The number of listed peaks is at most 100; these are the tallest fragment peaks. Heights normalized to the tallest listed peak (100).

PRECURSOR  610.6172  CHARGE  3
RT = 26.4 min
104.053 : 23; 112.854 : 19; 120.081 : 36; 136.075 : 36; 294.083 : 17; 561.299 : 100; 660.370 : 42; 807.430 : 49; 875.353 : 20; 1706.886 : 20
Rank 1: ETYPANDTMFVGETVR
Match confidence: 0.60
Not ruled out: none close
Peak labels:
- 561.299: y5+
- 807.430: y7+
- 660.370: y6+
- 136.075: Y immonium
- 120.081: F immonium
- 104.053: M immonium
- 875.353: b8-NH3+

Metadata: This sample is of Eubacterium maltosivorans origin. Sample conditions: material: cells; medium: basal medium with 2.5 g/L peptone and 2.5 g/L yeast extract; treatment: carnitine; dose: 20 mM; time: late exponential phase. Enzyme: trypsin. Setup: Orbitrap Exploris 480, HCD.